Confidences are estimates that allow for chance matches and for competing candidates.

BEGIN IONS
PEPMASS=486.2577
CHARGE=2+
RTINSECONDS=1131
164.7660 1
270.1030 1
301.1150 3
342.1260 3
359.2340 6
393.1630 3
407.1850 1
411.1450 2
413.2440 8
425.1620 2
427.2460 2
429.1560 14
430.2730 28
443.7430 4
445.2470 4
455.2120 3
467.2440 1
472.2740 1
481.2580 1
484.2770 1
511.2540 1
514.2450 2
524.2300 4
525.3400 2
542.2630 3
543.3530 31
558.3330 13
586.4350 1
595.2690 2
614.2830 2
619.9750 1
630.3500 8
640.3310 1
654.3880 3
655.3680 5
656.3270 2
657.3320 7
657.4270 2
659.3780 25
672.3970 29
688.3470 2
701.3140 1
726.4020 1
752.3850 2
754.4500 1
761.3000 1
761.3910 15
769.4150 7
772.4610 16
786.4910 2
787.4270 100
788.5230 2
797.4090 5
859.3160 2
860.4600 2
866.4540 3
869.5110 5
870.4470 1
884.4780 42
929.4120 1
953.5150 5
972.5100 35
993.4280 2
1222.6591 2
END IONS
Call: SPDELALAR
Confidence in the match: very strong, 99%
Theoretical neutral mass: 970.5084 Da; Explained intensity: 60%; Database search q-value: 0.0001; Source protein: Uncharacterized protein (PDIGIT_LOCUS1575, A0A9W4U549); Location: 26-34; Species: Periconia digitata; Measured neutral mass: 970.501 Da; Order not fixed by the main ion series: L7-A8
Identified fragments: 342.1260 internal PDE | 359.2340 y3 | 411.1450 b4-H2O | 413.2440 y4-NH3 | 429.1560 b4 | 430.2730 y4 | 455.2120 internal PDEL | 524.2300 b5-H2O | 543.3530 y5 | 595.2690 b6-H2O | 654.3880 y6-H2O | 655.3680 y6-NH3 | 672.3970 y6 | 769.4150 y7-H2O | 787.4270 y7 | 797.4090 b8 | 866.4540 y8-H2O | 884.4780 y8
Likely also present: TPITIGNVR (2+), giving 445.2470 y4 | 558.3330 y5 | 659.3780 y6 | 772.4610 y7 | 869.5110 y8

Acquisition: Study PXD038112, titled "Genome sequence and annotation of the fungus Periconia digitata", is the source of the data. The sample was prepared from Periconia digitata. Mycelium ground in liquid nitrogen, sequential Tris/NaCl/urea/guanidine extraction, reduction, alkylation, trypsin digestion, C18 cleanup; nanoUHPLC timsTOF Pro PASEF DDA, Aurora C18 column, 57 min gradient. The proteins had been digested by trypsin. The measurements were made on timsTOF Pro.